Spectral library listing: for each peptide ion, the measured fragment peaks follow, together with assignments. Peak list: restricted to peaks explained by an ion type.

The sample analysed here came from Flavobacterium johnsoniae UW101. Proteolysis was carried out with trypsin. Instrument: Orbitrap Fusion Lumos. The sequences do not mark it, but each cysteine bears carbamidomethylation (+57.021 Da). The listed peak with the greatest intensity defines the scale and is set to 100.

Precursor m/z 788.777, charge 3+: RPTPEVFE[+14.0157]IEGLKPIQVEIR
175.12 7 y1
183.15 5 internal PI-CO
211.14 3 internal PI
242.18 2 internal LK
243.13 1 internal IE
254.16 2 b2
263.14 1 internal FE[+14.0157]-CO
271.17 1 y2-NH3
288.20 13 y2
291.13 1 internal FE[+14.0157]
300.15 3 internal IEG
326.17 1 internal PEV
339.20 8 internal PIQ
414.22 1 b7++
417.24 2 y3
427.76 2 y7++
438.27 3 internal PIQV
485.75 3 b8++
491.80 3 y8++
516.31 3 y4
567.31 4 internal PIQVE
581.30 7 b5
626.36 1 y5-H2O
644.37 8 y5
652.38 2 a6
680.37 12 b6
757.45 7 y6
799.44 6 a7
810.42 1 b7-NH3
827.44 23 b7
836.49 1 y7-H2O
837.48 4 y7-NH3
854.50 100 y7
942.50 10 a8
953.47 2 b8-NH3
970.49 28 b8
982.60 13 y8
1055.58 9 a9
1083.58 5 b9
1095.68 3 y9
1152.70 15 y10
1184.62 6 a10
1195.59 2 b10-NH3
1212.62 9 b10
1241.64 4 a11
1252.61 2 b11-NH3
1263.73 1 y11-H2O
1264.73 2 y11-H2O iso1
1269.64 19 b11
1281.74 11 y11
1354.73 22 a12
1365.70 1 b12-NH3
1382.72 12 b12
1394.82 3 y12
1510.81 3 b13
1537.88 1 y13
Posterior probability: 90%

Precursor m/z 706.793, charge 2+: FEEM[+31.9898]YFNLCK
129.10 46 y1-H2O
130.09 17 y1-NH3
133.04 8 immonium C(cam)
136.07 32 immonium Y
147.11 29 y1
249.12 100 a2
277.12 32 b2
289.13 6 y2-H2O
307.14 45 y2
404.11 22 internal EEM[+31.9898]-H2O
420.22 13 y3
422.12 11 internal EEM[+31.9898]
425.18 12 internal YFN
438.13 12 internal EM[+31.9898]Y-H2O
456.14 10 internal EM[+31.9898]Y
534.27 18 y4
538.26 7 internal YFNL
681.33 28 y5
732.25 6 b5
844.40 19 y6
1007.42 12 y7
1136.47 20 y8
Posterior probability: 90%